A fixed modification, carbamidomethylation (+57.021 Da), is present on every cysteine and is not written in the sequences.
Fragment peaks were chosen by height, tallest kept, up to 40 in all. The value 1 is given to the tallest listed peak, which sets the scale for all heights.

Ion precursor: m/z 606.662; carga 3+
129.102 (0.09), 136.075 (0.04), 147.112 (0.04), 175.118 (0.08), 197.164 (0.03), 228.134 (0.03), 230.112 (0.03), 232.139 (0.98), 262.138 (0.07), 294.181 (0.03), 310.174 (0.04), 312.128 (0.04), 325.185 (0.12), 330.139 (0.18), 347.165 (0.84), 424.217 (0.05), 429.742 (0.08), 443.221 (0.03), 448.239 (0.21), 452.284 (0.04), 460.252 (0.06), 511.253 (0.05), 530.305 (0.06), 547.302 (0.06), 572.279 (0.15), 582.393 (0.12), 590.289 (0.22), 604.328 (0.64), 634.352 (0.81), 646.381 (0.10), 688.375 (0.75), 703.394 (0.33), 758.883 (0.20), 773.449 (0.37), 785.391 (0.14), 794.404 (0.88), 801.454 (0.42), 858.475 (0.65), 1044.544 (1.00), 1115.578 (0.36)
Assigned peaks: 147.112: y1, 262.138: y2, 448.239: y4, 547.302: y5, 604.328: y6, 703.394: y7, 530.305: b4, 688.375: b6, 801.454: b7, 858.475: b8, 429.742: b8++, 1044.544: b10, 1115.578: b11, 129.102: y1-H2O, 228.134: int. GLG, 136.075: imm(Y)
Sequence: RPYLTGLGADAVGVSVDK
Confidence in the match: firm
Modifications: none; Molecular formula: C80H132N22O26; Calculated mass: 1816.9683 Da; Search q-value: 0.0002; Neutral mass: 1816.964 Da; Order not shown by the fragments: R1-L4, T5-G6, A9-D10, S15-V16

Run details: Species sampled: Polytomella sp. SAG 198.80. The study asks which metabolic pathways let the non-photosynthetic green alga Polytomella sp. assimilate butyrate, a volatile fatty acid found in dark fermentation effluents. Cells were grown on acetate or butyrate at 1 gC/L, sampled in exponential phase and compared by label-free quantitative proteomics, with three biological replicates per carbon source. Recorded for this sample: strain: SAG 198.80; material: cells; medium: HBP medium with butyrate (1 gC/L); time: exponential growth phase. The enzyme used for digestion was trypsin. The mass spectrometer was Q Exactive HF.